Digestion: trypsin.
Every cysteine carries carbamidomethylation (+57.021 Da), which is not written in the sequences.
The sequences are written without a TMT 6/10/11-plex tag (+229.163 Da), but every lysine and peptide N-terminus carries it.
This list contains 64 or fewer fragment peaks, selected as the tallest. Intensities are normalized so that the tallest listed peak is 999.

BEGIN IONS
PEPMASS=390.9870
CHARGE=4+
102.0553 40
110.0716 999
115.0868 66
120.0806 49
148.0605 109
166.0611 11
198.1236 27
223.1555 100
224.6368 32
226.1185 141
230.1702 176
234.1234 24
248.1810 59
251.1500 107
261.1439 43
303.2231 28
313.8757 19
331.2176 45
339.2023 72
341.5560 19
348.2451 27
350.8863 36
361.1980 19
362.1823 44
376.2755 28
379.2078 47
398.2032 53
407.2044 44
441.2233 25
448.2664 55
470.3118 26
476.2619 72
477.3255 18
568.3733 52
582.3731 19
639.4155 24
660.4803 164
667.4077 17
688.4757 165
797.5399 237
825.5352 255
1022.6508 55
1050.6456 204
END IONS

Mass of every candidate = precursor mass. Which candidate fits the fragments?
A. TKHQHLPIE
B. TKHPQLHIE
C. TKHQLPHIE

Answer: B, TKHPQLHIE.

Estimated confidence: 99%
Ions assigned: 148.0605 (y1+ +E), 261.1439 (y2+ +I), 398.2032 (y3+ +H), 331.2176 (b1+ +T), 688.4757 (b2+ +K), 825.5352 (b3+ +H), 1050.6456 (b5+ +PQ), 350.8863 (b5+++), 582.3731 (b6++ +L), 303.2231 (a1+), 660.4803 (a2+), 797.5399 (a3+), 1022.6508 (a5+), 198.1236 (internal-PQ-CO), 223.1555 (internal-LH-CO), 226.1185 (internal-PQ), 251.1500 (internal-LH), 339.2023 (internal-PQL), 379.2078 (internal-QLH), 476.2619 (internal-HPQL), 102.0553 (imm. E), 110.0716 (imm. H), 230.1702 (intact tag)